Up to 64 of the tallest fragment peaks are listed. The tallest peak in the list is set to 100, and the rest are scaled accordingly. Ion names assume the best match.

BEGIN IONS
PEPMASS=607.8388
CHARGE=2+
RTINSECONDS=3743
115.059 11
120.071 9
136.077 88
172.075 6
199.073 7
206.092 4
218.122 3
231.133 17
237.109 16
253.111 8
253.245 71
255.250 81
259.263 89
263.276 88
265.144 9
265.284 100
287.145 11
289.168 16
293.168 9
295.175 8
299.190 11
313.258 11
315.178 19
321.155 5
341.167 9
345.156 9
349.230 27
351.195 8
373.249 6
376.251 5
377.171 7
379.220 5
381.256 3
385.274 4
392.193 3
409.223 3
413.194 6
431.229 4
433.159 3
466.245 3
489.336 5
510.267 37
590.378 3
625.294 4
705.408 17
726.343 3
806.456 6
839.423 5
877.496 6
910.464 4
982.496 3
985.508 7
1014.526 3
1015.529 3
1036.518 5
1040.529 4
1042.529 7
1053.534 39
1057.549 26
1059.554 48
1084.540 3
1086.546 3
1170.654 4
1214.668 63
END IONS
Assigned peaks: y3 +AYR 409.223 | y4 +T 510.267 | y5 +D 625.294 | y6 +T 726.343 | y7 +I 839.423 | b1 +(tmtpro)-A 376.251 | b2 +I 489.336 | b3 +T 590.378 | b4 +D 705.408 | b5 +T 806.456 | b6 +A 877.496 | y2-NH3 321.155 | y3-NH3 392.193 | p 1214.668 | imm. Y 136.077
Possible sequences:
1) (tmtpro)-AITDTAYR	probable, 85%
Formula: C47[13C]7H88N12[15N]2O17 | Theoretical neutral mass: 1213.6627 Da | Intensity explained: 23% | Backbone bonds with an ion: 6 of 7 | Measured neutral mass: 1213.663 Da | Specificity: one end was not made by the enzyme

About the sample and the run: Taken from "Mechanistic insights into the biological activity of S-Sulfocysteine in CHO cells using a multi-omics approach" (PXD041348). The sample material stems from Cricetulus griseus. Conditions of this sample: run type: fraction series; strain: CHO-K1 GS; material: cells; extract: tryptic peptides, high pH reversed-phase fraction; fraction: fraction 2. Protein digestion was performed with trypsin. Recorded on timsTOF Pro.